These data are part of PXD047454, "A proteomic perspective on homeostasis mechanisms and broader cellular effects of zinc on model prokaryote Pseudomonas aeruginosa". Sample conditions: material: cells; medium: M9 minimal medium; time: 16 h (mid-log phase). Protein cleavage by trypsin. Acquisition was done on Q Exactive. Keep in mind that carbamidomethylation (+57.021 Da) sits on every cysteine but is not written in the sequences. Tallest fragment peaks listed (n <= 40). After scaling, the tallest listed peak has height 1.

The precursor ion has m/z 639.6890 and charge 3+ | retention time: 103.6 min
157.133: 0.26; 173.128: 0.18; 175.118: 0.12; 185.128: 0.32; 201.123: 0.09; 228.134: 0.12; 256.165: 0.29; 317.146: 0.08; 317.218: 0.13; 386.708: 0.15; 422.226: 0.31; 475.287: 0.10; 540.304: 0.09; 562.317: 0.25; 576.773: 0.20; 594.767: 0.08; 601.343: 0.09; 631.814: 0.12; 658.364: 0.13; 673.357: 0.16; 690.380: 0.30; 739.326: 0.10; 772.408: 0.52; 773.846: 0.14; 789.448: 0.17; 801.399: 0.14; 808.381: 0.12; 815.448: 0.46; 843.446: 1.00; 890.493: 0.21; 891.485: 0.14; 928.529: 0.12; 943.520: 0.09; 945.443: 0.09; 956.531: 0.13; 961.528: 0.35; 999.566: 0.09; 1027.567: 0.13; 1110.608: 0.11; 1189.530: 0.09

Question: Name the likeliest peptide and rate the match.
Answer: RPIYAGNAIATVQSSAAVK
Est. probability: 99%

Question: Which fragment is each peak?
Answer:
y3	317.22
y5	475.29
y6	562.32
y7	690.38
y8	789.45
y9	890.49
y10	961.53
b5	601.34
b6	658.36
b7	772.41
b7^2	386.71
b8	843.45
b8^2	422.23
b9	956.53
b10	1027.57
y7-17	673.36
y10-18	943.52
b3-18^2	175.12
b11-18	1110.61
a8	815.45
a9	928.53
a10	999.57
int AI-28	157.13
int TV-28	173.13
int AI	185.13
int TV	201.12
int VQ	228.13
int AIA	256.17
int SSAA	317.15

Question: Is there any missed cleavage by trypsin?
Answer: No missed sites.